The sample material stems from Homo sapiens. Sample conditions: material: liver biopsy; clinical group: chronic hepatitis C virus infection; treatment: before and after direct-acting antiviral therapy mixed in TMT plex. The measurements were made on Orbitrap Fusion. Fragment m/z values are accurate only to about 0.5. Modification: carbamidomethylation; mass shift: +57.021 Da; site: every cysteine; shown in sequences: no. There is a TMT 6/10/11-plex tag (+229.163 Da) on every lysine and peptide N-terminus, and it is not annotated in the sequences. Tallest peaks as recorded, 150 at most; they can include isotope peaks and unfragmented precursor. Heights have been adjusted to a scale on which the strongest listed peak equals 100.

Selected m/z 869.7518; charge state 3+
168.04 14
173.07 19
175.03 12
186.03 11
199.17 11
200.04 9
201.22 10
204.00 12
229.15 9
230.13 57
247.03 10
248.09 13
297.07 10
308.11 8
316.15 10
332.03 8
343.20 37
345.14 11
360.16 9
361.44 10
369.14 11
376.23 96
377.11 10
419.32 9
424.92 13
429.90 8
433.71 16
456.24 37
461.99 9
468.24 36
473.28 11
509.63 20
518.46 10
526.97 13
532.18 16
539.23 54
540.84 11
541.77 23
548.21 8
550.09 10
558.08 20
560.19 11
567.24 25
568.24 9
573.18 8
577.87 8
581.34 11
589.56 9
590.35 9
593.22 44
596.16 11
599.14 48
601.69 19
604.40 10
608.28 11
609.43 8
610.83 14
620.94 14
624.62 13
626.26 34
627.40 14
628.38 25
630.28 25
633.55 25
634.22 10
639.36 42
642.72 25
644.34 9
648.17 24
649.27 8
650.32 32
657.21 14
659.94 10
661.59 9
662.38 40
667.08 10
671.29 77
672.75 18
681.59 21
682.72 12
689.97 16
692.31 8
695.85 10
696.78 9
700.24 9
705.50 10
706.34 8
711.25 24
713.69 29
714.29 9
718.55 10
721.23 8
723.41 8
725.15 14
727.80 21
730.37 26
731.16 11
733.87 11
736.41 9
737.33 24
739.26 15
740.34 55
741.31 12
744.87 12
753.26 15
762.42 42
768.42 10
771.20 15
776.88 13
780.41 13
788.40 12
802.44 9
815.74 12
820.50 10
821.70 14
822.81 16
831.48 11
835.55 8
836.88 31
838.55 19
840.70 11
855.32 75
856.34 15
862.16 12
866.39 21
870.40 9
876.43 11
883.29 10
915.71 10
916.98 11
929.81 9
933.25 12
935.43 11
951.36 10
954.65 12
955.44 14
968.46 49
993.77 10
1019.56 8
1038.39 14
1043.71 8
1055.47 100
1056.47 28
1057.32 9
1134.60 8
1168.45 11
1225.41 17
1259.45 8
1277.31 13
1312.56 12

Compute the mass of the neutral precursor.
Mass (neutral) 2606.234 Da, computed as (m/z − 1.00728) × 3.

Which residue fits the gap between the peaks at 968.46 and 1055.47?
The gap is 87.01, which matches serine (S), residue mass 87.03.

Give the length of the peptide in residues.
19 residues.

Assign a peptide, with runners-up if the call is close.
{"IIHGSES(ph)M(ox)DSGISLDNSYK": "strong, 95%"}

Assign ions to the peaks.
1055.47 [y7] | 376.23 [y1] | 671.29 [b11-98^2] | 855.32 [y5] | 740.34 [y4] | 539.23 [y2] | 968.46 [y6] | 599.14 [b9-98^2] | 593.22 [b3] | 639.36 [b9-18^2] | 343.20 [b1] | 456.24 [b2] | 468.24 [b7-98^2] | 626.26 [y3] | 650.32 [b4] | 836.88 [parent-98^3] | 1056.47 [y7 M+1] | 642.72 [b10-98^2] | 737.33 [b5] | 727.80 [b12-98^2] | 866.39 [b6] | 856.34 [y5 M+1] | 627.40 [y3 M+1] | 776.88 [b12^2] | 1312.56 [y10] | 741.31 [y4 M+1] | 935.43 [b7-98] | 608.28 [y3-18] | 377.11 [y1 M+1] | 820.50 [b13^2] | 714.29 [y11^2]

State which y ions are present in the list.
y1, y2, y3, y4, y5, y6, y7, y10 and y11.

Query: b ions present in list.
b1, b2, b3, b4, b5, b6, b12 and b13.

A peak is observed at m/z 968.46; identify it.
Ion y6 is the peak at m/z 968.46: the last 6 residues (LDNSYK), charge 1+.